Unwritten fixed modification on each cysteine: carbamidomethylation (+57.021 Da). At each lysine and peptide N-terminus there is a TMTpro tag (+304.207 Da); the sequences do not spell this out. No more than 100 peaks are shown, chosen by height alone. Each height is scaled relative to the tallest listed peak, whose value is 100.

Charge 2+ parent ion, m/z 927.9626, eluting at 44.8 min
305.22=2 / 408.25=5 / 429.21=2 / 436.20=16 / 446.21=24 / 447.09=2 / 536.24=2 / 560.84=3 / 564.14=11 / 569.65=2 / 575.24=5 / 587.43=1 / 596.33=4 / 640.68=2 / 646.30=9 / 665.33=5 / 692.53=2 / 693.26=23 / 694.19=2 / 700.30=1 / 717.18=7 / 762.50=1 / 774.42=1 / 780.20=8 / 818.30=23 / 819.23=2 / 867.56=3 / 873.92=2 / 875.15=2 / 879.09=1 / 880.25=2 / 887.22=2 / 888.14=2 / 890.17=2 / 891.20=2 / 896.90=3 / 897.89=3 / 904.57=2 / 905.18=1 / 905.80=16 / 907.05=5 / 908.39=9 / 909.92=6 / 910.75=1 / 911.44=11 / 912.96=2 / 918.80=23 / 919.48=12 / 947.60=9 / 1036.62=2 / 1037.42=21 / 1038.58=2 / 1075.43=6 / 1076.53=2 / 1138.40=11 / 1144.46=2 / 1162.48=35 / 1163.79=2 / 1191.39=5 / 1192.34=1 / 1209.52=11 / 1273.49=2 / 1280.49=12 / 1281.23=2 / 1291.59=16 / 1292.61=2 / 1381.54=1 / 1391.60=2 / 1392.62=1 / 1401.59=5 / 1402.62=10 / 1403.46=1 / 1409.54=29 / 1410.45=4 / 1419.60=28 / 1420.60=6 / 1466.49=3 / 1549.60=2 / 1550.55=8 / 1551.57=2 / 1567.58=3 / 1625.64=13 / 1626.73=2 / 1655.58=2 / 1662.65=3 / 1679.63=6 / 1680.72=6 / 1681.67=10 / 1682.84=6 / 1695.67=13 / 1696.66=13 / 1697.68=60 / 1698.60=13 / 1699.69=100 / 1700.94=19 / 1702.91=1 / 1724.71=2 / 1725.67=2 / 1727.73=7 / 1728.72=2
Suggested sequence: MQESQETAAEGTLR [99%]
Mods: only the fixed ones
Molecular formula: C69[13C]7H128N20[15N]2O29S
Matched intensity: 52%
Bonds covered: 13 of 13
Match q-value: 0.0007
Protein match: Xin actin-binding repeat-containing protein 1 (XIRP1, Q702N8)
Position in protein: 763-776
Identified fragments: a1 at 408.25 | y4-17 at 429.21 | b1 at 436.20 | y4 at 446.21 | y4 M+1 at 447.09 | a2 at 536.24 | b2 at 564.14 | y5 at 575.24 | y6 at 646.30 | a3 at 665.33 | b3 at 693.26 | b3 M+1 at 694.19 | y7 at 717.18 | b4 at 780.20 | y8 at 818.30 | y8 M+1 at 819.23 | b5 at 908.39 | p-18^2+ at 918.80 | b6 at 1037.42 | b6 M+1 at 1038.58 | y10 at 1075.43 | y10 M+1 at 1076.53 | b7 at 1138.40 | y11 at 1162.48 | b8-18 at 1191.39 | b8-18 M+1 at 1192.34 | b8 at 1209.52 | y12-18 at 1273.49 | b9 at 1280.49 | y12 at 1291.59 | y12 M+1 at 1292.61 | b10-18 at 1391.60 | y13-18 at 1401.59 | y13-17 at 1402.62 | y13-17 M+1 at 1403.46 | b10 at 1409.54 | b10 M+1 at 1410.45 | y13 at 1419.60 | y13 M+1 at 1420.60 | b11 at 1466.49 | b12-18 at 1549.60 | b12-17 at 1550.55 | b12-17 M+1 at 1551.57 | b12 at 1567.58 | b13-18 at 1662.65 | b13 at 1680.72

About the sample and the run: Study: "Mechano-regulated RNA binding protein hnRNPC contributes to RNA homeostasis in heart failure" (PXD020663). Source organism: Homo sapiens. Proteolytic enzyme: trypsin. The spectra come from Orbitrap Fusion Lumos, and fragmentation was by CID. Expect fragment mass errors of up to 0.5 m/z.